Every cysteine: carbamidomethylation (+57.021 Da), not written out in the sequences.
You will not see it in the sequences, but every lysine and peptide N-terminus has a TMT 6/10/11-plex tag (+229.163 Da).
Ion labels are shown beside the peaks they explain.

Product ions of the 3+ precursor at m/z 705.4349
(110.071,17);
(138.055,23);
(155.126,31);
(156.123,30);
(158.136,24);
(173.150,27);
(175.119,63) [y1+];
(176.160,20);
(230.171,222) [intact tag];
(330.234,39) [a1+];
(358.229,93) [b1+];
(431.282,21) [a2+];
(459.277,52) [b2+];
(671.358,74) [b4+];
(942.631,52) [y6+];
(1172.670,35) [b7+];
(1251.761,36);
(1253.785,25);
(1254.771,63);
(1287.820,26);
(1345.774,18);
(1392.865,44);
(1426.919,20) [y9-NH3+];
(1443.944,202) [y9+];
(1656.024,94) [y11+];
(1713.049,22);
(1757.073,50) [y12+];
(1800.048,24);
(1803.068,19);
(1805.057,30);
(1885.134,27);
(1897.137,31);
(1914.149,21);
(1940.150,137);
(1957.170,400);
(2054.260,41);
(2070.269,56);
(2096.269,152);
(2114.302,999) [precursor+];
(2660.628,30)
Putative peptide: QTPDSGKPLKISR
Probability: 90%
Modified residues: only the fixed ones; Precursor error: +0.0 ppm; Share of listed intensity explained: 59%; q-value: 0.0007; Protein: Proliferation marker protein Ki-67 (MKI67, P46013); Position in protein: 2948-2960; Organism: Homo sapiens; Neutral mass: 2113.283 Da; Order not fixed by the main ion series: P3-D4, S5-K7, P8-S12

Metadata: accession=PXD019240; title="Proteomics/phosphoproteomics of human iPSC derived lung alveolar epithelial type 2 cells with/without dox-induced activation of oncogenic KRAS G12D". Taxonomy: Homo sapiens. Proteolysis was carried out with trypsin. The peptides were measured on Q Exactive HF-X. Fragment m/z values are singly charged equivalents where a charge could be assigned, and as recorded otherwise.